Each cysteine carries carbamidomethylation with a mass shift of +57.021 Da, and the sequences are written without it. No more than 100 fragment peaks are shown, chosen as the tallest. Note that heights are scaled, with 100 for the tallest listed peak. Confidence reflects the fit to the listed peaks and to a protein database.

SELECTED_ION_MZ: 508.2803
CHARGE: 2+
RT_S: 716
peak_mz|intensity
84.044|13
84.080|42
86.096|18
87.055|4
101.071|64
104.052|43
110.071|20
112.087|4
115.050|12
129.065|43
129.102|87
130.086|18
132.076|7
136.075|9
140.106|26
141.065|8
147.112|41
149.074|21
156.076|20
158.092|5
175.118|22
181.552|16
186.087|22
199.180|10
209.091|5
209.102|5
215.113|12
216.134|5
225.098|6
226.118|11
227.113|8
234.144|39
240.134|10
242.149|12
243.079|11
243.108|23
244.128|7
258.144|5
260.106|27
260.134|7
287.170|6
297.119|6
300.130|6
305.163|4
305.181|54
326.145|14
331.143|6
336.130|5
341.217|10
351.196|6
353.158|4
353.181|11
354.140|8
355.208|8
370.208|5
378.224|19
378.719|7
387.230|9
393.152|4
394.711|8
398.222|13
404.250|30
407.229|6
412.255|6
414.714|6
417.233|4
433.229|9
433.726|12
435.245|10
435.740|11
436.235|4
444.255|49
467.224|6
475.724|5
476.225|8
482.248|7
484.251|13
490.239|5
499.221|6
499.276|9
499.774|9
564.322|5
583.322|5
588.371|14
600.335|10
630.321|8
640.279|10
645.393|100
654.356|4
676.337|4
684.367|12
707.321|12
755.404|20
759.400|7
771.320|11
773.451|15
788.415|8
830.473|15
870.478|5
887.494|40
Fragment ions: [(84.044, "Q-17 immonium"), (84.080, "K-17 immonium"), (87.055, "internal-GG-28"), (101.071, "a2"), (115.050, "internal-GG"), (129.065, "b2"), (129.102, "y1-18"), (130.086, "y1-17"), (147.112, "y1"), (158.092, "a3"), (186.087, "b3"), (215.113, "a4"), (216.134, "y2-18"), (225.098, "b4-18"), (234.144, "y2"), (240.134, "internal-VAS-18"), (242.149, "internal-GK[Propionyl]"), (243.108, "b4"), (258.144, "internal-VAS"), (287.170, "y3-18"), (300.130, "internal-GGQG"), (305.181, "y3"), (341.217, "internal-GK[Propionyl]V"), (353.158, "b5-18"), (354.140, "b5-17"), (370.208, "internal-QGK[Propionyl]"), (378.224, "y7-18^2"), (378.719, "y7-17^2"), (387.230, "y7^2"), (404.250, "y4"), (407.229, "y8-17^2"), (412.255, "internal-GK[Propionyl]VA"), (435.245, "y9-18^2"), (435.740, "y9-17^2"), (444.255, "y9^2"), (499.276, "parent-18^2"), (499.774, "parent-18^2 M+1"), (588.371, "y5"), (645.393, "y6"), (773.451, "y7"), (830.473, "y8"), (887.494, "y9")]
Proposed peptide: GAGGQGK[Propionyl]VASK [very likely, 90%]
PTMs: propionylation on K7; Elemental formula: C42H74N14O15; Calculated monoisotopic mass: 1014.5458 Da; Mass error: +0.2 ppm; Matched intensity: 60%; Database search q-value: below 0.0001

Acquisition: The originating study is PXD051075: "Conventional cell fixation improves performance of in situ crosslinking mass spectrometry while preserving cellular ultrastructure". Species in the dataset: Escherichia coli and Homo sapiens. Experimental condition: strain: A549; material: cells; treatment: no fixation; dose: 1 mM labeling reagent; time: 30 min labeling; medium: Ham's F-12K with 10% FBS. Digest: trypsin. Data were collected with HCD fragmentation on Orbitrap Eclipse.